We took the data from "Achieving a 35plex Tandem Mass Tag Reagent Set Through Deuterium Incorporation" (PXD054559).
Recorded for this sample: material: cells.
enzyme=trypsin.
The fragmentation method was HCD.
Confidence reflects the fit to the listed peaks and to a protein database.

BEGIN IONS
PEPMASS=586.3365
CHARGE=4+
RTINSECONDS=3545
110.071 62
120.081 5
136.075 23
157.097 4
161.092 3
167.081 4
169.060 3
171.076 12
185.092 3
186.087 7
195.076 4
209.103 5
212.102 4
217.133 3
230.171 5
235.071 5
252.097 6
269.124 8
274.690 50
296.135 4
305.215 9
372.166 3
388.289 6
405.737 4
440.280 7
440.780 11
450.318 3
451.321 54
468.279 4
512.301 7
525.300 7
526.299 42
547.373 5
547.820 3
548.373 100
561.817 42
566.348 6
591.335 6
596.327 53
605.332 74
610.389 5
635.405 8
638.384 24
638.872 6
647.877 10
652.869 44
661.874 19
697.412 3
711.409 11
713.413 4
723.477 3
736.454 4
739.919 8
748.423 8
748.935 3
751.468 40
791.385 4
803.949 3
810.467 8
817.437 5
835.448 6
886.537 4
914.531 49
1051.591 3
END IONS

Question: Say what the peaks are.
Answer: 451.321 is y(1) | 548.373 is y(2) | 274.690 is y(2)^2 | 635.405 is y(3) | 736.454 is y(4) | 468.279 is b(1) | 525.300 is b(2) | 638.384 is b(3) | 751.468 is b(4) | 914.531 is b(5) | 1051.591 is b(6) | 526.299 is b(6)^2 | 561.817 is b(7)^2 | 605.332 is b(8)^2 | 661.874 is b(9)^2 | 711.409 is b(10)^2 | 739.919 is b(11)^2 | 803.949 is b(12)^2 | 596.327 is b(8)-18^2 | 652.869 is b(9)-18^2 | 440.280 is a(1) | 610.389 is a(3) | 723.477 is a(4) | 886.537 is a(5) | 157.097 is internal VG | 167.081 is internal SP-18 | 185.092 is internal SP | 186.087 is internal GQ | 209.103 is internal HA | 296.135 is internal HAS | 372.166 is internal YHA | 110.071 is imm H | 136.075 is imm Y | 305.215 is cleaved tag

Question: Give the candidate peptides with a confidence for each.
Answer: (+304.21)-YGLIYHASLVGQTSPK(+304.21) (highly likely, 90%)

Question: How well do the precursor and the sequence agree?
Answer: By calculation the m/z is 586.3396, which means an error of -5.2 ppm.

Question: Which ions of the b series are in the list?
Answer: b1, b2, b3, b4, b5, b6, b7, b8, b9, b10, b11 and b12.

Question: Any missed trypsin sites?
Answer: None were missed.

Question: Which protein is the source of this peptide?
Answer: Nucleolar protein 58 (NOP58, Q9Y2X3), residues 338 to 353.